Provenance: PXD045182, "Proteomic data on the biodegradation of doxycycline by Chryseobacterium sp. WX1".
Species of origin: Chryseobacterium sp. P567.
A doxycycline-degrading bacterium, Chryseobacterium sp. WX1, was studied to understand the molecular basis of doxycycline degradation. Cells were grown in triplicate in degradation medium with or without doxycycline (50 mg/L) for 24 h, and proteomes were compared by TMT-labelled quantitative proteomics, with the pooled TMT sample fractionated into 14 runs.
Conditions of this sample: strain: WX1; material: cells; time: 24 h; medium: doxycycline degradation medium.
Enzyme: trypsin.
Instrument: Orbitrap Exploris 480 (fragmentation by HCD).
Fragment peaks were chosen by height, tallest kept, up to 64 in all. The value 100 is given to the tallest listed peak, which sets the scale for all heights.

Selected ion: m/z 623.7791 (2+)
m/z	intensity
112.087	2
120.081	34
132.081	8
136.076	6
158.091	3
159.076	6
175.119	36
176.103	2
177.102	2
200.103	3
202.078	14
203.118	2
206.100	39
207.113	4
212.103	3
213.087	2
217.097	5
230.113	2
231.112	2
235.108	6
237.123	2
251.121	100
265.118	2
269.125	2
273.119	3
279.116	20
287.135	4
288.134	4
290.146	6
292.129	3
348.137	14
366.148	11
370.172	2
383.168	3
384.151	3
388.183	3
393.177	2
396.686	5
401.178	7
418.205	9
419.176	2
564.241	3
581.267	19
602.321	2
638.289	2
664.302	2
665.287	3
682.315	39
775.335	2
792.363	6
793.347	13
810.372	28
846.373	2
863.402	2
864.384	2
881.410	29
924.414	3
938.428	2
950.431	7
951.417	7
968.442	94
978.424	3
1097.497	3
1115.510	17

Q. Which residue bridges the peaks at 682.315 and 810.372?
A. Gap of 128.057 observed, consistent with residue mass 128.059 for glutamine (Q).

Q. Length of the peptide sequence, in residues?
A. 10 residues in total.

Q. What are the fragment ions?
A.
  175.12 y1
  290.15 y2
  418.21 y3
  581.27 y4
  682.32 y5
  810.37 y6
  881.41 y7
  968.44 y8
  1115.51 y9
  279.12 b2
  366.15 b3
  158.09 y1-NH3
  273.12 y2-NH3
  401.18 y3-NH3
  564.24 y4-NH3
  664.30 y5-H2O
  665.29 y5-NH3
  792.36 y6-H2O
  793.35 y6-NH3
  396.69 y6-H2O++
  863.40 y7-H2O
  864.38 y7-NH3
  950.43 y8-H2O
  951.42 y8-NH3
  1097.50 y9-H2O
  348.14 b3-H2O
  419.18 b4-H2O
  251.12 a2
  159.08 int(SA)
  200.10 int(AQ)
  207.11 int(FS-CO)
  212.10 int(QT-H2O)
  217.10 int(FS-H2O)
  230.11 int(QT)
  235.11 int(FS)
  237.12 int(TY-CO)
  265.12 int(TY)
  269.13 int(SAQ-H2O)
  287.14 int(SAQ)
  292.13 int(YQ)
  388.18 int(SAQT)
  393.18 int(QTY)
  112.09 imm. R-NH3
  120.08 imm. F
  136.08 imm. Y

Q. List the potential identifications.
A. MFSAQTYQDR (confidence 99%)

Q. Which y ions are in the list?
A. y1, y2, y3, y4, y5, y6, y7, y8 and y9.